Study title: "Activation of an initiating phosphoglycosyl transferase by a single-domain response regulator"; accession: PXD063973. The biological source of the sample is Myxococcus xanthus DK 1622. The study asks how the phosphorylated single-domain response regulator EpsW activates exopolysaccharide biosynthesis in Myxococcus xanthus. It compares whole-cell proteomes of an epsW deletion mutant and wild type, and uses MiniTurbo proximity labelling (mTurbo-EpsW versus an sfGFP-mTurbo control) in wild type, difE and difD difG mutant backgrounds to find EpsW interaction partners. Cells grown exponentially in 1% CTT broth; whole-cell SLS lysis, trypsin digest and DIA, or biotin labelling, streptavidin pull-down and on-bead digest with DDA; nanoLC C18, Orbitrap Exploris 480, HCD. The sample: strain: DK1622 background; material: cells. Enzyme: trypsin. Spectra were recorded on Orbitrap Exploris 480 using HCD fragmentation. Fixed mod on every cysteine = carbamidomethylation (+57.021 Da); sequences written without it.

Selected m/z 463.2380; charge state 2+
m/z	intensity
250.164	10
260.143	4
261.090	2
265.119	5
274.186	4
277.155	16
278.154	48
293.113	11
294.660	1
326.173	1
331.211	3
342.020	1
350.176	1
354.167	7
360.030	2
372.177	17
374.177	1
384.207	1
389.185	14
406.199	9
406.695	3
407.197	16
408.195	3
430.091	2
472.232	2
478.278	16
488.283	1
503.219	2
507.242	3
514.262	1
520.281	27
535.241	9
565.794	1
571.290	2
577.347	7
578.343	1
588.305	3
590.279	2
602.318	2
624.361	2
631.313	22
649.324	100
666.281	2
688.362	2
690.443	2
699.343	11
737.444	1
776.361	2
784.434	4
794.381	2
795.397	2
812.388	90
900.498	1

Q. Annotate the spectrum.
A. 278.154 y2 +MK, 407.197 y3 +E, 520.281 y4 +L, 649.324 y5 +E, 812.388 y6 +Y, 406.695 y6++, 277.155 b2 +LY, 406.199 b3 +E, 260.143 y2-H2O, 389.185 y3-H2O, 631.313 y5-H2O, 794.381 y6-H2O, 261.090 int EM, 265.119 int YE-CO, 293.113 int YE, 354.167 int ELE-H2O, 372.177 int ELE, 374.177 int LEM, 503.219 int ELEM, 535.241 int YELE

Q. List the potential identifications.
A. LYELEMK - confident

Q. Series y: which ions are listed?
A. y2, y3, y4, y5 and y6.

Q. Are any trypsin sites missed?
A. No missed cleavages.

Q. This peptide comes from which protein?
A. Peptide chain release factor 2 (prfB, Q1D377), residues 293 to 299.